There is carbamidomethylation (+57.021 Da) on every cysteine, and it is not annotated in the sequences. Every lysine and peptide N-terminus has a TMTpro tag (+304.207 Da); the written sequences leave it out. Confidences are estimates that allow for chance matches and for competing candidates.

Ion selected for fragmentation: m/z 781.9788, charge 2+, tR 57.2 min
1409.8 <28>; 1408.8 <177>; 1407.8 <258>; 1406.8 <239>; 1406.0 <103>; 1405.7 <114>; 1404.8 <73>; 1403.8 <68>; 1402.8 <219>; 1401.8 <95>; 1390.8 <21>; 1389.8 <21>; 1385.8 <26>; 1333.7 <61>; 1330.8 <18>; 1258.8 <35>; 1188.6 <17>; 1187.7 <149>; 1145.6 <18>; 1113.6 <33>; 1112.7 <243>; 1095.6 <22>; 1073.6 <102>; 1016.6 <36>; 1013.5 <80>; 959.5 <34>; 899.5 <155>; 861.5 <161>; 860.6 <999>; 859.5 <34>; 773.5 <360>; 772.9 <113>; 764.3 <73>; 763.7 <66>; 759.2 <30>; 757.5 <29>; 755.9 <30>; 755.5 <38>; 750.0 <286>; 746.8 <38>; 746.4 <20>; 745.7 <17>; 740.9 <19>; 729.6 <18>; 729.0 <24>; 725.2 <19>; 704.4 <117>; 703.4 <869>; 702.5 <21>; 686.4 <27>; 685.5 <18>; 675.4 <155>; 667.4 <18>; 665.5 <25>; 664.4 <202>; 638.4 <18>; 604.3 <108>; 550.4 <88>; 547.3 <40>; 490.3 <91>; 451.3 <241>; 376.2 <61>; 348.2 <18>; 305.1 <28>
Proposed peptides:
- ANGGVPVNVK (99%)
Calculated monoisotopic mass: 1561.9437 Da; Share of listed intensity explained: 61%; Backbone bonds with an ion: 9 of 9; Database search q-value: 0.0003; Protein match: Catalyzes the cleavage of p-aminobenzoyl-glutamate to p-aminobenzoate and glutamate, subunit A (KY5_0868, A0A291Q315); Protein positions: 140-149; Protein's organism: Streptomyces formicae; Neutral mass: 1561.943 Da; Residues the ladder does not order: none
Matched peaks:
- 451.3: y1
- 550.4: y2
- 664.4: y3
- 763.7: y4
- 860.6: y5
- 959.5: y6
- 1016.6: y7
- 1073.6: y8
- 1187.7: y9
- 376.2: b1
- 490.3: b2
- 547.3: b3
- 604.3: b4
- 703.4: b5
- 899.5: b7
- 1013.5: b8
- 1112.7: b9
- 746.4: y4-NH3
- 686.4: b5-NH3
- 1095.6: b9-NH3
- 348.2: a1
- 675.4: a5
- 772.9: p-H2O(2+)
- 665.5: y3 iso1
- 704.4: b5 iso1
- 861.5: y5 iso1
- 1113.6: b9 iso1
- 1188.6: y9 iso1

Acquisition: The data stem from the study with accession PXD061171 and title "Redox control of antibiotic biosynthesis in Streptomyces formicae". Source species: Streptomyces formicae. Sample conditions: material: whole-cell biomass; medium: SFM agar; time: 5 days growth. Protein cleavage by trypsin. The spectra come from Orbitrap Eclipse, and fragmentation was by CID. Low-resolution MS/MS; allow 0.5 m/z on fragment masses.